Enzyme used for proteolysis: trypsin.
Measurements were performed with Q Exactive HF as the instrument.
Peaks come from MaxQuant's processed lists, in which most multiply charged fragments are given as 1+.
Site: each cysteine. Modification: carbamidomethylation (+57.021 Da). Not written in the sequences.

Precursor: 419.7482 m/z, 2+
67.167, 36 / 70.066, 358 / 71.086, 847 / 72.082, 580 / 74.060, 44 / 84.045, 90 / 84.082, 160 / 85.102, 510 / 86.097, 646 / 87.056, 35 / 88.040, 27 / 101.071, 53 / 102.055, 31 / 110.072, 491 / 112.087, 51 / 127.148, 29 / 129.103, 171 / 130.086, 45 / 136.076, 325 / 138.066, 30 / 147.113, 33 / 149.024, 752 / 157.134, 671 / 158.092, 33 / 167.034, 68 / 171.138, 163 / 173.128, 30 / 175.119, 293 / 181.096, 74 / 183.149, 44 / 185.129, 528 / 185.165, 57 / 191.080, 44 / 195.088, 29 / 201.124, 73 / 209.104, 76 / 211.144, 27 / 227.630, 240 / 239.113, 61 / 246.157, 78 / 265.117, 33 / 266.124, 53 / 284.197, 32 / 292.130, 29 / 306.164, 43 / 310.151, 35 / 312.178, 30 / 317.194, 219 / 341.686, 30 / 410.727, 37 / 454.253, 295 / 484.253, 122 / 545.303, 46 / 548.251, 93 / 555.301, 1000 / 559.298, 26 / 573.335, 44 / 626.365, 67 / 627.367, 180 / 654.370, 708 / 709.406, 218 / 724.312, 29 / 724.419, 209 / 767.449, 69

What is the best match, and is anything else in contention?
* ALVTHAAR, secure, 99%

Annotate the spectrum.
72.08: imm V, 74.06: imm T, 86.10: imm L/I, 110.07: imm H, 112.09: imm R-NH3, 157.13: a2, 158.09: y1-NH3, 173.13: int(VT-CO), 175.12: y1, 185.13: b2, 201.12: int(VT), 209.10: int(HA), 227.63: y4^2, 239.11: int(TH), 246.16: y2, 284.20: b3, 310.15: int(THA), 317.19: y3, 454.25: y4, 555.30: y5, 654.37: y6, 767.45: y7

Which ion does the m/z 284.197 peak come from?
For m/z 284.197, the assignment is b3: the first 3 residues (ALV), charge 1+.